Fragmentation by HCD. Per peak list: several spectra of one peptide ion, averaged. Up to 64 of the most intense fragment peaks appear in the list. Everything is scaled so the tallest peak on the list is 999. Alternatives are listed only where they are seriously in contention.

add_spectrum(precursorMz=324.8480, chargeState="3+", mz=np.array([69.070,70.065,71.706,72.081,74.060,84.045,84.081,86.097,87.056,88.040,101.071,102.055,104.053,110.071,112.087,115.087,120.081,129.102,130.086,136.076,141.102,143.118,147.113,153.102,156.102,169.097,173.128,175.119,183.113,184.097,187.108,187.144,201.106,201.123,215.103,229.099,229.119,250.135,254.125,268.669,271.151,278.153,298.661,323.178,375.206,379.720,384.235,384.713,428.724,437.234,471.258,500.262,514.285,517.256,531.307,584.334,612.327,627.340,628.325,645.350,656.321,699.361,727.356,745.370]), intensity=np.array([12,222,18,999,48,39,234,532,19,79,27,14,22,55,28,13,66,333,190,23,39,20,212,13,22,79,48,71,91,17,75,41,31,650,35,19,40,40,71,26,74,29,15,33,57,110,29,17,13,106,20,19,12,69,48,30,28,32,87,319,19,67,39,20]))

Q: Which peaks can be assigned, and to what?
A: 70.065 is imm(P), 72.081 is imm(V), 74.060 is y1++, 84.081 is imm(K-NH3), 86.097 is imm(L/I), 87.056 is imm(N), 88.040 is imm(D), 104.053 is imm(M), 112.087 is imm(R-NH3), 129.102 is y1-H2O, 130.086 is y1-NH3, 147.113 is y1, 187.108 is a2, 201.106 is internal PM-CO, 201.123 is internal DL-CO, 215.103 is b2, 229.099 is internal PM, 229.119 is internal DL, 271.151 is internal NR, 278.153 is y2, 323.178 is y5++, 375.206 is y3, 379.720 is y6++, 384.235 is internal LNR, 428.724 is y7-NH3++, 437.234 is y7++, 514.285 is y4-NH3, 531.307 is y4, 628.325 is y5-NH3, 645.350 is y5

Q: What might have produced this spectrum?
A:
- VDLNRPMK 0.99